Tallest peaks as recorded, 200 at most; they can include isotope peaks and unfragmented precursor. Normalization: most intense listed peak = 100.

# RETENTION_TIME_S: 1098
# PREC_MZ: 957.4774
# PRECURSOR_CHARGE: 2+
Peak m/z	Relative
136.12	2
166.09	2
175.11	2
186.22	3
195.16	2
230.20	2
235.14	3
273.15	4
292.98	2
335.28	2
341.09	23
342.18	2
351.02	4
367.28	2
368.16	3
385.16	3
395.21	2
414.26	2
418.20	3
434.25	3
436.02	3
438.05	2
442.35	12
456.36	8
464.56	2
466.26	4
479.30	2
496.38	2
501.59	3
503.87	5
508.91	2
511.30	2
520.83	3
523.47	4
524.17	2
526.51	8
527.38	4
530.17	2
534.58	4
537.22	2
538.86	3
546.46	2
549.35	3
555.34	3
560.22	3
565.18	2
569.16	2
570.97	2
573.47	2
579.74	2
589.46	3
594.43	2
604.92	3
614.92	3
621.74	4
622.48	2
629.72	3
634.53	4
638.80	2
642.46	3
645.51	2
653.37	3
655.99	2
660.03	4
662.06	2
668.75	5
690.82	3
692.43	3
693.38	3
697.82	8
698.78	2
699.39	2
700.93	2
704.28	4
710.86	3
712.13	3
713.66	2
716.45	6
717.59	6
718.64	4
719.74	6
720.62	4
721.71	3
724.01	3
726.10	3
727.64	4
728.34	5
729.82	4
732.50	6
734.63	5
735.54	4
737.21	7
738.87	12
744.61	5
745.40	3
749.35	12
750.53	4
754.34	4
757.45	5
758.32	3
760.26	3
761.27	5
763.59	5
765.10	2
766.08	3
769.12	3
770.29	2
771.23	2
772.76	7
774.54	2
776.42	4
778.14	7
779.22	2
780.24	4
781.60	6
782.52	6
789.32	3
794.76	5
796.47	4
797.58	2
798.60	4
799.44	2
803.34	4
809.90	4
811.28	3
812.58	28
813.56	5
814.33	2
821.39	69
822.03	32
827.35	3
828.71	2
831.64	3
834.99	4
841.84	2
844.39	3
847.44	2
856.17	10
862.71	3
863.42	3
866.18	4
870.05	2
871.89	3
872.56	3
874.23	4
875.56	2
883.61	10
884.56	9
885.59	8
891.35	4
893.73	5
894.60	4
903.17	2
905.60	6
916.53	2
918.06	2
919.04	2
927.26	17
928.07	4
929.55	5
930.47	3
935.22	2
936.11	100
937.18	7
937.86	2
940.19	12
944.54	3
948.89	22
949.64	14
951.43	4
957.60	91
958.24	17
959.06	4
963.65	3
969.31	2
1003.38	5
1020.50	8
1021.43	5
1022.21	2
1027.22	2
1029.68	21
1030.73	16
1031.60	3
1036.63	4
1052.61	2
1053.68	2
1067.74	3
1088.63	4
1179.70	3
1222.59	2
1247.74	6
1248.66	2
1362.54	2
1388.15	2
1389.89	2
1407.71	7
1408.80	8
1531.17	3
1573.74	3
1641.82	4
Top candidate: [Carbamyl]-TKPHC[Carbamidomethyl]NIGTIGHVDHGK, 65%; or TK[Carbamyl]PHC[Carbamidomethyl]NIGTIGHVDHGK, 15%
Precursor neutral mass: 1912.940 Da
Ions assigned for the first candidate:
| m/z | ion |
|---|---|
| 273.15 | b2 |
| 341.09 | y3 |
| 456.36 | y4 |
| 555.34 | y5 |
| 692.43 | y6 |
| 749.35 | y7 |
| 750.53 | y7 13C |
| 812.58 | y15-H2O²⁺ |
| 821.39 | y15²⁺ |
| 844.39 | y8-H2O |
| 856.17 | b15²⁺ |
| 951.43 | b8 |
| 1020.50 | y10 |
| 1021.43 | y10 13C |
| 1222.59 | b11 |
| 1407.71 | y13 |
| 1573.74 | b14 |
| 1641.82 | y15 |

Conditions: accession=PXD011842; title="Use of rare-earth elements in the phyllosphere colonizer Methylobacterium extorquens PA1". Sample species: Methylorubrum extorquens PA1. Proteolytic enzyme: trypsin. Fragmentation was carried out by HCD, with Orbitrap Fusion as the instrument. Expect fragment mass errors of up to 0.5 m/z.